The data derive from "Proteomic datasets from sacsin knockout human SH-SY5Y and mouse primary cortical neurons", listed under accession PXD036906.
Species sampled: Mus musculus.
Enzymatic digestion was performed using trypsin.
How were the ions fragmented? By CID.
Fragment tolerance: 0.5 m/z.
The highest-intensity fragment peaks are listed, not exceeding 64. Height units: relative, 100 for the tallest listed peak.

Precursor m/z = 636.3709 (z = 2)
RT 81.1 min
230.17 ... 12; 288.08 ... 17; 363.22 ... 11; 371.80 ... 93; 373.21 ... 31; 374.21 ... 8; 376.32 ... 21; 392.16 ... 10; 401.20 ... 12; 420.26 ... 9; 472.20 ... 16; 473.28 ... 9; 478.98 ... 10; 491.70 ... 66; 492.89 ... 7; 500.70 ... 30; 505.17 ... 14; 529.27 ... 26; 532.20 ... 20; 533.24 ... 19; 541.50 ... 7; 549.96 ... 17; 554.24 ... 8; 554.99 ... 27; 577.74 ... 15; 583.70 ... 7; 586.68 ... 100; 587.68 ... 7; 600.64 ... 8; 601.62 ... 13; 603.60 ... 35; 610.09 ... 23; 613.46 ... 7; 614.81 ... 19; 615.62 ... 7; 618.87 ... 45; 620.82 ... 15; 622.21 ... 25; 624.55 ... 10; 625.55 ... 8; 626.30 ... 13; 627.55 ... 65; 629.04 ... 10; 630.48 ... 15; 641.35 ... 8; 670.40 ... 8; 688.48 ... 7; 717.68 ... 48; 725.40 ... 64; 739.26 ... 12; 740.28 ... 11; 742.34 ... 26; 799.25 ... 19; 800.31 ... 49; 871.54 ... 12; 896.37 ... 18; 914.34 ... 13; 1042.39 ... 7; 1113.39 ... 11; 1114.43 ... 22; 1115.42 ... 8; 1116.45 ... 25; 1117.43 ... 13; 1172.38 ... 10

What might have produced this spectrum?
[Acetyl]-MNLEPLRK[TMT6plex] (prob. 99%)

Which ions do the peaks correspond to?
y1	376.32
y2	532.20
y4	742.34
y4^2+	371.80
y5	871.54
y7^2+	549.96
b2	288.08
b3	401.20
b7	896.37
b5-NH3	610.09
a3	373.21
p-H2O^2+	627.55